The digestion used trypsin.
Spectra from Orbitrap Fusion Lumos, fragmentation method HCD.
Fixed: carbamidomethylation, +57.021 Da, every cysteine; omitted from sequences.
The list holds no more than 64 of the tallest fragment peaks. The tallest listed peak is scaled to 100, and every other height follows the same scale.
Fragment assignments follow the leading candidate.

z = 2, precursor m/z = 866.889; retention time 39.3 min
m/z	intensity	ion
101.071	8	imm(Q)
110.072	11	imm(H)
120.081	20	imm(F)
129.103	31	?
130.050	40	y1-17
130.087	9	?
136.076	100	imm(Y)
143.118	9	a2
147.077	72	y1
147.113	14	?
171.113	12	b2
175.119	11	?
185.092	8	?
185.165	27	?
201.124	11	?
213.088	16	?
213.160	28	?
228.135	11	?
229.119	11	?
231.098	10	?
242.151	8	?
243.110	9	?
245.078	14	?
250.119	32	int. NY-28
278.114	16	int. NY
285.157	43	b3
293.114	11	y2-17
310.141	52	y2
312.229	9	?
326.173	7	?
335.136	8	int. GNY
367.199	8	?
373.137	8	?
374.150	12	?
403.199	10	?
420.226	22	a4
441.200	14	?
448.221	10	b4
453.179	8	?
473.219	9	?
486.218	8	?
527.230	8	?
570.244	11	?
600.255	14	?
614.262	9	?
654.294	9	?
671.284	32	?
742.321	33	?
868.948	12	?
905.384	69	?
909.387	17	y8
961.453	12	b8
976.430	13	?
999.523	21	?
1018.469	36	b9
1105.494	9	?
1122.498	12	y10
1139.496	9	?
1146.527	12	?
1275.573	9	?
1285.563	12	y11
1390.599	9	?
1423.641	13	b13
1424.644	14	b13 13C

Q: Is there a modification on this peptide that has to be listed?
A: None to report.

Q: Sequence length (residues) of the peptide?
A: Its length is 15 residues.

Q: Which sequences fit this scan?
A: {"LGNYYNVHGSGFNYQ": 0.99}

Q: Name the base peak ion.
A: That peak, m/z 136.076, is imm(Y): the immonium ion of tyrosine.

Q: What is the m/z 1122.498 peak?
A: m/z 1122.498 corresponds to y10, i.e. the last 10 residues (NVHGSGFNYQ), charge 1+.

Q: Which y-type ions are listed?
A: y1, y2, y8, y10 and y11.

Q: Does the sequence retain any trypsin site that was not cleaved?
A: None were missed.